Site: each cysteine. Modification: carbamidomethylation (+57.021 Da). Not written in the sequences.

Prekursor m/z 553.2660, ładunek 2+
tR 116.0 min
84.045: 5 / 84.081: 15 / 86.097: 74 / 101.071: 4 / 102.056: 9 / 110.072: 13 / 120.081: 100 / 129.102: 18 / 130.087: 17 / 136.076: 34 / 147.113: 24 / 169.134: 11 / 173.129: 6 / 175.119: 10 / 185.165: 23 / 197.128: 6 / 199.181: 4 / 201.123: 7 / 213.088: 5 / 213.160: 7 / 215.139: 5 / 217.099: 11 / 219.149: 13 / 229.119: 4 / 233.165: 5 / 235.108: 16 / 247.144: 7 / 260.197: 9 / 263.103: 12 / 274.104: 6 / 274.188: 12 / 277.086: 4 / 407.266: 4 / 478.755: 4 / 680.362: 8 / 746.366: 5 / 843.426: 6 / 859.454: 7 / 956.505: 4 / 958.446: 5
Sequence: FDYSADFLK
Conf.: very high, 99%
Molecular formula: C53H72N10O16 | Calculated monoisotopic mass: 1104.5128 Da | Precursor error: +4.2 ppm | Explained intensity: 64% | Bonds covered: 6 of 8 | From protein: Probable glycylpeptide N-tetradecanoyltransferase (nmt-1, P46548) | Protein's organism: Caenorhabditis elegans | Neutral mass: 1104.517 Da | Residues the ladder does not order: S4-D6
Assignments:
m/z 147.11: y1 +K
m/z 260.20: y2 +L
m/z 407.27: y3 +F
m/z 680.36: y6 +SAD
m/z 843.43: y7 +Y
m/z 958.45: y8 +D
m/z 263.10: b2 +FD
m/z 129.10: y1-H2O
m/z 130.09: y1-NH3
m/z 235.11: a2
m/z 274.10: int(SAD)
m/z 84.08: imm K-NH3
m/z 86.10: imm L/I
m/z 120.08: imm F
m/z 136.08: imm Y

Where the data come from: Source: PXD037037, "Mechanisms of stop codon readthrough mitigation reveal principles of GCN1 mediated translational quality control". Species in the dataset: Caenorhabditis elegans and Homo sapiens. Peptides were generated by digestion with trypsin. Data were collected with HCD fragmentation on Q Exactive HF.